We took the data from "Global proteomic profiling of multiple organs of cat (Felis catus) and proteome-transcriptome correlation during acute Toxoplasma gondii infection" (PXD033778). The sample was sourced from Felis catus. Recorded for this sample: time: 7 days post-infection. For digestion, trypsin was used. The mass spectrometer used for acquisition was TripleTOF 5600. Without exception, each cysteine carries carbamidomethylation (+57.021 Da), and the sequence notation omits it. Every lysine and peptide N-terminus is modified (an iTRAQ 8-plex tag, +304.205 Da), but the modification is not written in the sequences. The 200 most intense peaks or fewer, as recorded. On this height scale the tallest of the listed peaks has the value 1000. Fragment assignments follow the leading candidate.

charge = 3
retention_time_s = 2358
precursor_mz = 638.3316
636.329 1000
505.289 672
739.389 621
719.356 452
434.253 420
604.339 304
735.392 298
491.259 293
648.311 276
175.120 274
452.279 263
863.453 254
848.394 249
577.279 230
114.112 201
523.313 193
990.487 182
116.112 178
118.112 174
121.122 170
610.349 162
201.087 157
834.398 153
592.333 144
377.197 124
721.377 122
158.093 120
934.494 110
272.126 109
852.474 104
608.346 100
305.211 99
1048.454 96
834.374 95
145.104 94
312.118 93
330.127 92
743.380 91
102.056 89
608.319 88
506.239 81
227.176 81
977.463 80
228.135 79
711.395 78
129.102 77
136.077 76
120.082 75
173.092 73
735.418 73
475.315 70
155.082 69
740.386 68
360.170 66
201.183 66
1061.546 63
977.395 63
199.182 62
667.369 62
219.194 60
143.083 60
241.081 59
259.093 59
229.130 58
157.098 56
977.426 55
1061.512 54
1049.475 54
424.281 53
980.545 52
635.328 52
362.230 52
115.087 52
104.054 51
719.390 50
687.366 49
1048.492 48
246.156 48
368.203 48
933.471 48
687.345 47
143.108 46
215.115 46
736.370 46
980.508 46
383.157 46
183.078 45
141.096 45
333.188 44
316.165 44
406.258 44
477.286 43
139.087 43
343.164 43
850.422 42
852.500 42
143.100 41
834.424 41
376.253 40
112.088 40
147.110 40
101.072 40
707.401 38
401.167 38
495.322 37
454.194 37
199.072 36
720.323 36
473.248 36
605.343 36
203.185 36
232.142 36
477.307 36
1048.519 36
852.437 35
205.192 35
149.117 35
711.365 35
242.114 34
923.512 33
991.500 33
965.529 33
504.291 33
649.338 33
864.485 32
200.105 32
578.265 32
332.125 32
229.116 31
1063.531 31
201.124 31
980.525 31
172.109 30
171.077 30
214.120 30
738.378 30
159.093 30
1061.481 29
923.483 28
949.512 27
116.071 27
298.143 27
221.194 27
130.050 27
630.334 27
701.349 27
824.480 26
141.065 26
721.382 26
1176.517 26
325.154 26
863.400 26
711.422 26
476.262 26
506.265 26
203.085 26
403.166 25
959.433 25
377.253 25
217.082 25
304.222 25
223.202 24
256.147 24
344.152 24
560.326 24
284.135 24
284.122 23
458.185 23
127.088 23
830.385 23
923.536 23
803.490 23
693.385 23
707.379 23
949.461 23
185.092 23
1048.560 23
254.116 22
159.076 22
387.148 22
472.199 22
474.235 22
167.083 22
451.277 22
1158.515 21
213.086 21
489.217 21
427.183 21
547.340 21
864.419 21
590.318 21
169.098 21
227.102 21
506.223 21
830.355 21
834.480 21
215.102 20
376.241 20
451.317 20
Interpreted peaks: y1 +R at 175.12, y2 +G at 232.14, y3 +T at 333.19, y5 +GT at 491.26, y6 +L at 604.34, y7 +D at 719.36, y8 +D at 834.40, y9 +V at 933.47, y10 +G at 990.49, y11 +A at 1061.51, b1 +F at 452.28, b2 +A at 523.31, b3 +S at 610.35, b4 +E at 739.39, b5 +I at 852.47, b6 +A at 923.51, b7 +G at 980.55, y1-NH3 at 158.09, y2-NH3 at 215.12, y3-NH3 at 316.17, y5-H2O at 473.25, y5-NH3 at 474.24, y7-H2O at 701.35, b3-H2O at 592.33, b4-H2O at 721.38, b5-H2O at 834.48, a1 at 424.28, a2 at 495.32, a4 at 711.40, a5 at 824.48, internal AGV at 228.14, internal GVD at 272.13, internal VDD at 330.13, internal GVDD at 387.15, internal DDLG at 401.17, Imm-E at 102.06, Imm-R-NH3 at 112.09, tag ion at 305.21, reporter at 114.11, reporter at 116.11, reporter at 118.11, reporter at 121.12, y6 13C at 605.34, b4 13C at 740.39
What it could be:
- FASEIAGVDDLGTTGR (prob. 99%)
Modifications: only the fixed ones
Calculated mass: 1911.9845 Da
Precursor error: -6.0 ppm
Matched intensity: 36%
Protein's organism: Felis catus
Neutral mass: 1911.973 Da
Order not shown by the fragments: G12-T13